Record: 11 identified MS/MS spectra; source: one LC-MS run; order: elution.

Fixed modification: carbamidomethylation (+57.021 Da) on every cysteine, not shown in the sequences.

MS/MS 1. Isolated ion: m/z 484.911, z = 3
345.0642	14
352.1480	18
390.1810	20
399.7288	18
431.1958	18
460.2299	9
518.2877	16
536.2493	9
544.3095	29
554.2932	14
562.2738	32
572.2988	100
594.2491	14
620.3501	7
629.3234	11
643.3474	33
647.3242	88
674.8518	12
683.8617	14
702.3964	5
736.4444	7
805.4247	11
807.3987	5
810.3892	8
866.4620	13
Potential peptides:
  SGGKELAYELEEK [strong, 90%]
Fragment annotation:
| m/z | ion |
|---|---|
| 518.29 | y4 |
| 647.32 | y5 |
| 810.39 | y6 |
| 562.27 | y9(2+) |
| 572.30 | b6 |
| 643.35 | b7 |
| 629.32 | y5-H2O |
| 554.29 | b6-H2O |
| 544.31 | a6 |

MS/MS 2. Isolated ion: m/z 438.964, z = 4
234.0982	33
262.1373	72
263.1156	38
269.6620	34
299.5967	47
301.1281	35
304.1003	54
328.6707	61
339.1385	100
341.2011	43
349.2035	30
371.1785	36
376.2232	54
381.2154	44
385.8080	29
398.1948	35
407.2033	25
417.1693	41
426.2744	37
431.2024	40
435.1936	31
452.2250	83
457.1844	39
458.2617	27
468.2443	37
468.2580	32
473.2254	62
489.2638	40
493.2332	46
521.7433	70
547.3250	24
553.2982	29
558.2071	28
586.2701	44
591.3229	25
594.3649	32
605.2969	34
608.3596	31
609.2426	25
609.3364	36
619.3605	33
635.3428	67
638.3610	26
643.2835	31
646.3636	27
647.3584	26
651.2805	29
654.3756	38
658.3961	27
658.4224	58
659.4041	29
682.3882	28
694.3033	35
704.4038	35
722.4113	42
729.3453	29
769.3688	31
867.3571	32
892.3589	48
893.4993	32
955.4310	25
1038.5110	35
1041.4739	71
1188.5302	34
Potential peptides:
  LSNHIFSGEYHSSFK [strong, 90%]
Fragment annotation:
| m/z | ion |
|---|---|
| 381.22 | y3 |
| 468.24 | y4 |
| 605.30 | y5 |
| 1041.47 | y9 |
| 1188.53 | y10 |
| 452.23 | b4 |
| 493.23 | b9(2+) |
| 435.19 | b4-NH3 |

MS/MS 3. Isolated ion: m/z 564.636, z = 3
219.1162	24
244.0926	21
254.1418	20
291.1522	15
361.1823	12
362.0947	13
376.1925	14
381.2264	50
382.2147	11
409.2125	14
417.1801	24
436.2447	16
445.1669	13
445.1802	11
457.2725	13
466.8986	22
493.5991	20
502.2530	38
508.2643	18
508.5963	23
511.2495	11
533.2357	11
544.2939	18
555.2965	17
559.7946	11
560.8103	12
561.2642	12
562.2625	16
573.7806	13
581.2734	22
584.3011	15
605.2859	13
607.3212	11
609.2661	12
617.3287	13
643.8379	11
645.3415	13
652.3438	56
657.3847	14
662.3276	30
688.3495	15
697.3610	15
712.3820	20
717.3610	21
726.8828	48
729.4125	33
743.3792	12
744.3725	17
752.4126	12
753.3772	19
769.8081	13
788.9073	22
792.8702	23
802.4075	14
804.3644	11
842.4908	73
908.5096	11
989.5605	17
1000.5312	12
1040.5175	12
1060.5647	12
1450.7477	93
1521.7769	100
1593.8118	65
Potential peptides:
  VAAFANEFIGKYPHK [very strong, 99%]
Fragment annotation:
| m/z | ion |
|---|---|
| 381.23 | y3 |
| 544.29 | y4 |
| 729.41 | y6 |
| 842.49 | y7 |
| 989.56 | y8 |
| 559.79 | y9(2+) |
| 652.34 | y11(2+) |
| 1450.75 | y12 |
| 1521.78 | y13 |
| 712.38 | y6-NH3 |
| 643.84 | y11-NH3(2+) |
| 717.36 | y12-NH3(2+) |

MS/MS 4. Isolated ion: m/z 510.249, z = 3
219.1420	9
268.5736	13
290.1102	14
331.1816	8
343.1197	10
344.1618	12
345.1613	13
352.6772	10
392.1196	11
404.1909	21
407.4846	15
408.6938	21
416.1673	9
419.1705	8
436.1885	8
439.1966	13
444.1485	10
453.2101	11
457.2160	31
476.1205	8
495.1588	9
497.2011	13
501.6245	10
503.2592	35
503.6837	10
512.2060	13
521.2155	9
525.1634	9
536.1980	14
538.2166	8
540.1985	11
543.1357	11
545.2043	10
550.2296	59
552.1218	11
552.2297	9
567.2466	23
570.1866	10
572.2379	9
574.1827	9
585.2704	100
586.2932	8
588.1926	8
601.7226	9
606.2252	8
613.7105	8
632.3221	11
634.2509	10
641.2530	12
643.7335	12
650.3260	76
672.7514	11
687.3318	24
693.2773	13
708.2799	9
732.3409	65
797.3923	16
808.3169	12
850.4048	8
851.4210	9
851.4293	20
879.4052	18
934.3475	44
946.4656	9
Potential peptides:
  NRGEQFFFVNDR [very strong, 99%]
Fragment annotation:
| m/z | ion |
|---|---|
| 404.19 | y3 |
| 503.26 | y4 |
| 650.33 | y5 |
| 797.39 | y6 |
| 457.22 | b4 |
| 585.27 | b5 |
| 732.34 | b6 |
| 879.41 | b7 |
| 632.32 | y5-H2O |
| 439.20 | b4-H2O |
| 851.42 | a7 |

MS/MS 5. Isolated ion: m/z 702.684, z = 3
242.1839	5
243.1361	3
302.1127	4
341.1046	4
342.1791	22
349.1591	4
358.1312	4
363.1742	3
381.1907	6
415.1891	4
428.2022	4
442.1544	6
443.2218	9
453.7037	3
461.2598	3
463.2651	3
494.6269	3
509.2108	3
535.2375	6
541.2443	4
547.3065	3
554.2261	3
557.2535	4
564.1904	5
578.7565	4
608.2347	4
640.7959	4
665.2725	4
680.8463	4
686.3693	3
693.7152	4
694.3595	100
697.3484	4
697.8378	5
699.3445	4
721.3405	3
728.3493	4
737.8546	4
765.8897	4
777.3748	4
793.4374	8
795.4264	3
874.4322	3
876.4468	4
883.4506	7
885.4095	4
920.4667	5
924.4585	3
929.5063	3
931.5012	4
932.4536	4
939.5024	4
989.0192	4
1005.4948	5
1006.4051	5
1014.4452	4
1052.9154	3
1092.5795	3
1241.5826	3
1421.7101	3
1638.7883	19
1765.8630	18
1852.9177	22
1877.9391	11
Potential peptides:
  NNLTNQDVDWLVPHQANK [strong, 90%]
Fragment annotation:
| m/z | ion |
|---|---|
| 694.36 | y6 |
| 1092.58 | y9 |
| 1421.71 | y12 |
| 1877.94 | y16 |
| 342.18 | b3 |
| 443.22 | b4 |
| 1014.45 | b9 |
| 358.13 | int. NQD |
| 363.17 | int. PHQ |

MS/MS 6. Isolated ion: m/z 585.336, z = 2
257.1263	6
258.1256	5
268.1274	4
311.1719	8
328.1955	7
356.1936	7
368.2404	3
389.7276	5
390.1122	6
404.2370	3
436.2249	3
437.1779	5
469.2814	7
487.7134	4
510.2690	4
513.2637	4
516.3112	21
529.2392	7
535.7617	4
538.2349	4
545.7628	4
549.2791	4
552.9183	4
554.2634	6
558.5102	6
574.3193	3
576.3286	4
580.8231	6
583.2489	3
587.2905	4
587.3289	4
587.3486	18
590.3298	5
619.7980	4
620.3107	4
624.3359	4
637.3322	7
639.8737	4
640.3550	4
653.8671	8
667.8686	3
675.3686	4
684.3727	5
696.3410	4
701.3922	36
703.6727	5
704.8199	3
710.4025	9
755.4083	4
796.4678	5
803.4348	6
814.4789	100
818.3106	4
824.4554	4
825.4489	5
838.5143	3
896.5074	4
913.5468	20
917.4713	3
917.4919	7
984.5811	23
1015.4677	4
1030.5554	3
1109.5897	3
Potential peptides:
  ANAVLNALVER [very strong, 99%]
Fragment annotation:
| m/z | ion |
|---|---|
| 516.31 | y4 |
| 587.35 | y5 |
| 701.39 | y6 |
| 814.48 | y7 |
| 913.55 | y8 |
| 984.58 | y9 |
| 257.13 | b3 |
| 356.19 | b4 |
| 469.28 | b5 |
| 684.37 | y6-NH3 |
| 796.47 | y7-H2O |
| 896.51 | y8-NH3 |
| 637.33 | b7-NH3 |
| 328.20 | a4 |
| 576.33 | parent-H2O(2+) |

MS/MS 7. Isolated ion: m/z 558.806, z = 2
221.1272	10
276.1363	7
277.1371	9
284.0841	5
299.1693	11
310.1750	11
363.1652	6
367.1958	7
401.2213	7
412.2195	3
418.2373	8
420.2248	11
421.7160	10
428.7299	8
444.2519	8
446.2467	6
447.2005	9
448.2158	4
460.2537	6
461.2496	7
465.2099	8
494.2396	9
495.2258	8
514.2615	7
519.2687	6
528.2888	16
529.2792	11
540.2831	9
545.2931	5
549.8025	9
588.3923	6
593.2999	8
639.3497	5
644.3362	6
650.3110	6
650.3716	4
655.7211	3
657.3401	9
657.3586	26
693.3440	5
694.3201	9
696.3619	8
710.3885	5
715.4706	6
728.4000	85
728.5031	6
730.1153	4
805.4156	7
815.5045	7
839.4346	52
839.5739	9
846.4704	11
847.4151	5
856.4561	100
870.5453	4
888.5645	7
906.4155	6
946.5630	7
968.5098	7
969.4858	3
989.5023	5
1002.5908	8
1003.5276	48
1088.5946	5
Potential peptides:
  IFQAVFTYK [very strong, 99%]
Fragment annotation:
| m/z | ion |
|---|---|
| 310.18 | y2 |
| 657.36 | y5 |
| 728.40 | y6 |
| 856.46 | y7 |
| 428.73 | y7(2+) |
| 1003.53 | y8 |
| 460.25 | b4 |
| 540.28 | y4-H2O |
| 639.35 | y5-H2O |
| 710.39 | y6-H2O |
| 839.43 | y7-NH3 |
| 549.80 | parent-H2O(2+) |
| 299.17 | int. QAV |

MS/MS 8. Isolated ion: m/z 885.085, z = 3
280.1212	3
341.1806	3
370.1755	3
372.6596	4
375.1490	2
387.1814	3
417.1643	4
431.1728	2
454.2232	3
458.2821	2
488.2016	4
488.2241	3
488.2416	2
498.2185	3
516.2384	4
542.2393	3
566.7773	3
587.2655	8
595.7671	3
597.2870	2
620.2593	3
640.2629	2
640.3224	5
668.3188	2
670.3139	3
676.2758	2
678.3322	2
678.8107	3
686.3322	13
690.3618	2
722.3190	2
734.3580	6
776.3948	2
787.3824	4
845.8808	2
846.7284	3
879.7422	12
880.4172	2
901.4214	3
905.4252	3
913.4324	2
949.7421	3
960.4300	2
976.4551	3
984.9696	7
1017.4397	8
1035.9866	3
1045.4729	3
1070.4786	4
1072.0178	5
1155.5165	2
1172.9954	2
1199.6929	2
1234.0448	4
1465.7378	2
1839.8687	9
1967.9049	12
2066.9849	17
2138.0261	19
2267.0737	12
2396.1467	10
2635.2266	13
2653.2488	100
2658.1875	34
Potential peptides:
  VGTEEAVENCVSVFNIESDDVKGR [strong, 90%]
Fragment annotation:
| m/z | ion |
|---|---|
| 776.39 | y7 |
| 905.43 | y8 |
| 566.78 | y10(2+) |
| 640.32 | y11(2+) |
| 1465.74 | y13 |
| 1967.90 | y17 |
| 2066.98 | y18 |
| 2138.03 | y19 |
| 2267.07 | y20 |
| 2396.15 | y21 |
| 387.18 | b4 |
| 516.24 | b5 |
| 587.27 | b6 |
| 686.33 | b7 |
| 498.22 | b5-H2O |
| 668.32 | b7-H2O |
| 2653.25 | parent |
| 417.16 | int. GTEE |

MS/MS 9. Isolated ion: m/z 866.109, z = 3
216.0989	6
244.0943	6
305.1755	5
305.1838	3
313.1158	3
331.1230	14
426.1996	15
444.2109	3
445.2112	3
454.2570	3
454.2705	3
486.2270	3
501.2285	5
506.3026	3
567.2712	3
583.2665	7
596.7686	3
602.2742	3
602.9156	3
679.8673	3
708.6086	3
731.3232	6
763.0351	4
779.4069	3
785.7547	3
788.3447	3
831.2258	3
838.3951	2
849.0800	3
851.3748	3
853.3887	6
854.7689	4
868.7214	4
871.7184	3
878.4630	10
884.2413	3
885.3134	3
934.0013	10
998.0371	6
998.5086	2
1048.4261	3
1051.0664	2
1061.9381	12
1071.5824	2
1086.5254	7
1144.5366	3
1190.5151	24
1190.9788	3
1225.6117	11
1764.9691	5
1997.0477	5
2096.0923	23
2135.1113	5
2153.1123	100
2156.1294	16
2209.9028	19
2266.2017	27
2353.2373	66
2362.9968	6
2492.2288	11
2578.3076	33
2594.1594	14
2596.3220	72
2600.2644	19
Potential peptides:
  NESIGTETVNVVKPYSPTISDAFK [strong, 90%]
Fragment annotation:
| m/z | ion |
|---|---|
| 567.27 | y5 |
| 878.46 | y8 |
| 1225.61 | y11 |
| 1764.97 | y16 |
| 998.04 | y18(2+) |
| 2096.09 | y19 |
| 2153.11 | y20 |
| 2266.20 | y21 |
| 2353.24 | y22 |
| 244.09 | b2 |
| 331.12 | b3 |
| 444.21 | b4 |
| 501.23 | b5 |
| 602.27 | b6 |
| 731.32 | b7 |
| 1144.54 | b11 |
| 2135.11 | y20-H2O |
| 313.12 | b3-H2O |
| 426.20 | b4-H2O |
| 216.10 | a2 |
| 2596.32 | parent |
| 445.21 | int. PYSP |

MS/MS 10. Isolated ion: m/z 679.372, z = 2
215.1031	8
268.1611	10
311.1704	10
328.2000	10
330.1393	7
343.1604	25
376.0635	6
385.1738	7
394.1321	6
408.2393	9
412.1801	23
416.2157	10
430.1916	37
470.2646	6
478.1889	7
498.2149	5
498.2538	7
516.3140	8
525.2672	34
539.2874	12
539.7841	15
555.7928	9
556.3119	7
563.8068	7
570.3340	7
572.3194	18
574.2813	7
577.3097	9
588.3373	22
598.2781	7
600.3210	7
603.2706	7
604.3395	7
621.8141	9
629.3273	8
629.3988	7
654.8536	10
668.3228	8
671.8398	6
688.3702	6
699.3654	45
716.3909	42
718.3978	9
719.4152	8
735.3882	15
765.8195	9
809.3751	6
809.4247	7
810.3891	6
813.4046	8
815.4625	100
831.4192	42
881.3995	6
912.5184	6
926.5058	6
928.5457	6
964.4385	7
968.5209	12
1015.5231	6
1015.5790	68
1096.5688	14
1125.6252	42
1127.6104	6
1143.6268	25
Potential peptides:
  DVQSIVQELQAK [very strong, 99%]
Fragment annotation:
| m/z | ion |
|---|---|
| 588.34 | y5 |
| 716.39 | y6 |
| 815.46 | y7 |
| 408.24 | y7(2+) |
| 928.55 | y8 |
| 1015.58 | y9 |
| 1143.63 | y10 |
| 572.32 | y10(2+) |
| 215.10 | b2 |
| 343.16 | b3 |
| 430.19 | b4 |
| 328.20 | y3-H2O |
| 570.33 | y5-H2O |
| 699.37 | y6-NH3 |
| 1125.63 | y10-H2O |
| 563.81 | y10-NH3(2+) |
| 412.18 | b4-H2O |
| 525.27 | b5-H2O |
Further peaks fit a co-eluting peptide: NSQIISSLINAAK (2+, m/z 679.88): b3 330.14, y5 516.31, b5 556.31, y6 629.40

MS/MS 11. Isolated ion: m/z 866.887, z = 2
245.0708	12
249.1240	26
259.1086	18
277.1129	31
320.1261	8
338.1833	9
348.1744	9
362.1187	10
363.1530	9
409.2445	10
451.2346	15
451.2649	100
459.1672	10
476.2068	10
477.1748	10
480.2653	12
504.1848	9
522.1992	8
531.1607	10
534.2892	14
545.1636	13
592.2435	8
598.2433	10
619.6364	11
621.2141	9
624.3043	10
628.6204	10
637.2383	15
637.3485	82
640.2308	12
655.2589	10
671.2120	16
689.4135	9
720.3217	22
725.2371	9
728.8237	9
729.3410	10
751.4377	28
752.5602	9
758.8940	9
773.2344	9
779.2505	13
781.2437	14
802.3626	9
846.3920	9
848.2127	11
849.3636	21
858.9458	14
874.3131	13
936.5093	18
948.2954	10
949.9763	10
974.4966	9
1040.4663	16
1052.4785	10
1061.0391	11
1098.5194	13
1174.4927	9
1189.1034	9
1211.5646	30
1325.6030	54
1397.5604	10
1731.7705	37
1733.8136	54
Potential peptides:
  EFMNDCWLWLYR [very strong, 99%]
Fragment annotation:
| m/z | ion |
|---|---|
| 338.18 | y2 |
| 451.26 | y3 |
| 637.35 | y4 |
| 936.51 | y6 |
| 1211.56 | y8 |
| 1325.60 | y9 |
| 728.82 | y10(2+) |
| 802.36 | y11(2+) |
| 277.11 | b2 |
| 522.20 | b4 |
| 637.24 | b5 |
| 720.32 | y10-NH3(2+) |
| 259.11 | b2-H2O |
| 504.18 | b4-H2O |
| 779.25 | b6-H2O |
| 249.12 | a2 |

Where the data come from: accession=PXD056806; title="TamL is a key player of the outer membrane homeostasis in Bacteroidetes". The analysed material came from Flavobacterium johnsoniae. Recorded for this sample: medium: CYE medium. Digest: trypsin. MS/MS acquired on timsTOF Pro.